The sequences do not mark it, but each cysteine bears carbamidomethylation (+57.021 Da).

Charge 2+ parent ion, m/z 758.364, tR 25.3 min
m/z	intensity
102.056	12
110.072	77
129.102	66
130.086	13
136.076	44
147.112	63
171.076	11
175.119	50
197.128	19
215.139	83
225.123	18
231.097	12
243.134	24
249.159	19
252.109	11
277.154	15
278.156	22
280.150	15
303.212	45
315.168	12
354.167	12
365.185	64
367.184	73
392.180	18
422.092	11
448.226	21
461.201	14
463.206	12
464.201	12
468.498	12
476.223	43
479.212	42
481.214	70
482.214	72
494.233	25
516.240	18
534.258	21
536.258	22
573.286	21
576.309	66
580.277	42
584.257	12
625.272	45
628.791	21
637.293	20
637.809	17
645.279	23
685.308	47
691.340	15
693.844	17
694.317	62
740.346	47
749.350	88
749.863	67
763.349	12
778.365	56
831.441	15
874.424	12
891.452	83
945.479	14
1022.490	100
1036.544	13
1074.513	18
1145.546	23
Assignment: ELNHMLSDTGN(deam)RK
Match confidence: 0.99
Modified residues: deamidation on N11; Formula: C61H102N20O23S; Cleavages seen: 10 of 12; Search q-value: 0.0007; Source protein: Protein S100-A16 (S100A16, Q96FQ6); Location: 45-57; Order not fixed by the main ion series: T9-N11
Peak annotations: 147.11 [y1], 303.21 [y2], 576.31 [y5], 691.34 [y6], 778.37 [y7], 891.45 [y8], 1022.49 [y9], 580.28 [y10^2+], 637.29 [y11^2+], 693.84 [y12^2+], 243.13 [b2], 494.23 [b4], 625.27 [b5], 685.31 [b12^2+], 129.10 [y1-18], 130.09 [y1-17], 874.42 [y8-17], 628.79 [y11-17^2+], 225.12 [b2-18], 476.22 [b4-18], 102.06 [a1], 215.14 [a2], 749.35 [precursor-18^2+], 252.11 [int. NH], 110.07 [Imm-H]

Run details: Sampled organism(s): Homo sapiens. Proteins were cut into peptides with trypsin. Fragmentation: HCD; instrument: Q Exactive Plus.